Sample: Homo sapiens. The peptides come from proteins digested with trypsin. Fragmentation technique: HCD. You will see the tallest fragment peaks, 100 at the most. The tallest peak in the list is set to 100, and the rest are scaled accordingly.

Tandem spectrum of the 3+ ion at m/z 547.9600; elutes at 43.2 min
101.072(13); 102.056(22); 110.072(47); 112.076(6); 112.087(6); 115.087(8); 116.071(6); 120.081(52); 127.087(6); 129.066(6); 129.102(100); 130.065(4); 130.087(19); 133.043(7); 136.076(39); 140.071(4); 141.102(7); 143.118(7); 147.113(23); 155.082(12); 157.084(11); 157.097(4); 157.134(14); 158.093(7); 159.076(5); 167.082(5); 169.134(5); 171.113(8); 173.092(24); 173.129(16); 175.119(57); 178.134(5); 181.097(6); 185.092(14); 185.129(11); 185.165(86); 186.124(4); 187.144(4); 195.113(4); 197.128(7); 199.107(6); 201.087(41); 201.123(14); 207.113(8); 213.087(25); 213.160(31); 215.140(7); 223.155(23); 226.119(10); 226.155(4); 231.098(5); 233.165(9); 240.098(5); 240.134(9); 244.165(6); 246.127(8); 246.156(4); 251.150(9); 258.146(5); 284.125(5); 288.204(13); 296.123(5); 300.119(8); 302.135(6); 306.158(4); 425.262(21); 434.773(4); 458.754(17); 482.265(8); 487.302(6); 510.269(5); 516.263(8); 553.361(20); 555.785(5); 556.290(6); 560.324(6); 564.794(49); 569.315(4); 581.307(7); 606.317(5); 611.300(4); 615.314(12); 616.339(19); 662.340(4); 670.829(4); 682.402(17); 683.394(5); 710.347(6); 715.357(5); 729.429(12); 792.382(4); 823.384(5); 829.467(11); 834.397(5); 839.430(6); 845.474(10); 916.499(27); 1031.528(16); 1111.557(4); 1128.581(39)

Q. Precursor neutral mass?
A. 1640.858 Da, calculated as (m/z − 1.00728) × 3.

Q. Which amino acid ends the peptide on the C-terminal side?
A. That is arginine (R).

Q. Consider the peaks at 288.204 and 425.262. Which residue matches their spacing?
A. With a residue mass of 137.059, histidine (H) matches the gap of 137.058.

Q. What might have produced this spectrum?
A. VLAETPDSFEKHIR (confidence 99%)

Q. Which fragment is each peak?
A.
mz,ion
102.056,immonium E
110.072,immonium H
112.087,immonium R-NH3
120.081,immonium F
157.134,internal LA-CO
158.093,y1-NH3
171.113,internal TP-CO
173.092,internal AE-CO
175.119,y1
181.097,internal TP-H2O
185.092,internal PD-CO
185.129,internal LA
185.165,a2
199.107,internal TP
201.087,internal AE
213.087,internal PD
213.160,b2
223.155,internal HI-CO
231.098,internal ET
240.134,internal EK-H2O
251.150,internal HI
258.146,internal EK
284.125,internal AET-H2O
288.204,y2
300.119,internal PDS
302.135,internal AET
425.262,y3
458.754,y7^2
516.263,y8^2
553.361,y4
555.785,y9-H2O^2
556.290,y9-H2O^2 M+1
564.794,y9^2
606.317,y10-H2O^2
615.314,y10^2
670.829,y11-H2O^2
682.402,y5
715.357,y12^2
829.467,y6
916.499,y7
1031.528,y8
1111.557,y9-NH3
1128.581,y9

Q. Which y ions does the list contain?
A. y1, y2, y3, y4, y5, y6, y7, y8, y9, y10 and y12.

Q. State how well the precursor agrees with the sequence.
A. The error is +3.6 ppm, given a calculated m/z of 547.9580.

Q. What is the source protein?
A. Nuclear pore complex protein Nup88 (NUP88, Q99567), residues 521 to 534.